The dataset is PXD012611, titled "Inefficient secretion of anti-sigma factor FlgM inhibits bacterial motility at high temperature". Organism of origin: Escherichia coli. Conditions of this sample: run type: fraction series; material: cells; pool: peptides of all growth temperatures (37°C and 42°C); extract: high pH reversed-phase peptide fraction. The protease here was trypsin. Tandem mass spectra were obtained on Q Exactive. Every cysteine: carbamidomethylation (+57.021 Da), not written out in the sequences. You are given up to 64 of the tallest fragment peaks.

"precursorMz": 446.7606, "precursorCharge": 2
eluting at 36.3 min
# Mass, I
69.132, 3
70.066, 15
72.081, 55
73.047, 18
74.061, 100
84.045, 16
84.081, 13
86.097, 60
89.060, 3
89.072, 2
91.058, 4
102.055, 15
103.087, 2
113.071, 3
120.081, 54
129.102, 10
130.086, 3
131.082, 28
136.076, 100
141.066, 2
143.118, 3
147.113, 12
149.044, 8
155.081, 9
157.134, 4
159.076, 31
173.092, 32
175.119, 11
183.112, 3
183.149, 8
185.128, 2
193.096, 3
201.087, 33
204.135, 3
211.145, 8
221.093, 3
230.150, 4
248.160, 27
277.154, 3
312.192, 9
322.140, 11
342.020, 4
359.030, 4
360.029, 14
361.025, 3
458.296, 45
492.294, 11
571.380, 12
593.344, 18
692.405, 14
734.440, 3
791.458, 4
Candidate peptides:
1. TGYLPITK 99%
Modifications: none
Monoisotopic mass: 891.5066 Da
Error: +0.1 ppm
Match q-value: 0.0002
Order taken from the database: P5-I6
Peak assignments: 70.066 = imm P | 74.061 = a1+ | 84.081 = imm K-NH3 | 86.097 = imm L/I | 129.102 = y1-H2O+ | 130.086 = y1-NH3+ | 131.082 = a2+ | 136.076 = imm Y | 141.066 = b2-H2O+ | 147.113 = y1+ | 159.076 = b2+ | 183.149 = int. LP-CO | 193.096 = int. GY-CO | 211.145 = int. LP | 221.093 = int. GY | 230.150 = y2-H2O+ | 248.160 = y2+ | 277.154 = int. YL | 312.192 = int. PIT | 322.140 = b3+ | 458.296 = y4+ | 571.380 = y5+ | 734.440 = y6+ | 791.458 = y7+